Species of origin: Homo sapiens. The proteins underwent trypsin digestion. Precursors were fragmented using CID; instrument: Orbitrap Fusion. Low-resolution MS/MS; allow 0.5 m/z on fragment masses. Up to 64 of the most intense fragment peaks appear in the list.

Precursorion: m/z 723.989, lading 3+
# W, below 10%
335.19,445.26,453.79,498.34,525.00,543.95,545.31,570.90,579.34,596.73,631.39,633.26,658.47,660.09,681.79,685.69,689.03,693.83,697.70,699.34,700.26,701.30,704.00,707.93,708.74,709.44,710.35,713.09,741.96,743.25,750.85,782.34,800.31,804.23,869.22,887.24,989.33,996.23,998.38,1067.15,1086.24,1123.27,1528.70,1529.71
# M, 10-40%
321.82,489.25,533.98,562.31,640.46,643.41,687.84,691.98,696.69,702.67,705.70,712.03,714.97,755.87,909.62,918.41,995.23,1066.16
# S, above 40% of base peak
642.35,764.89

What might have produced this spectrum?
[+229.1629]-GNSSM[+15.9949]DSAAGC[+57.0215]SGTPPIC[+57.0215]R
Estimated confidence: near certain

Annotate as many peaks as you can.
y(5) 2+ at 321.82 | y(2) at 335.19 | b(9) 2+ at 533.98 | y(4) at 545.31 | b(10) 2+ at 562.31 | y(11)-H2O 2+ at 579.34 | b(11)-H2O 2+ at 633.26 | y(5) at 642.35 | y(5) 13C at 643.41 | b(12) 2+ at 685.69 | y(6) at 743.25 | b(14)-H2O 2+ at 755.87 | b(14) 2+ at 764.89 | y(7)-H2O at 782.34 | y(7) at 800.31 | b(17)-H2O 2+ at 909.62 | b(17) 2+ at 918.41 | b(8) at 995.23 | b(8) 13C at 996.23 | b(18) 2+ at 998.38 | b(14) at 1528.70 | b(14) 13C at 1529.71

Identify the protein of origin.
Neurofibromin (NF1, P21359), residues 663 to 681.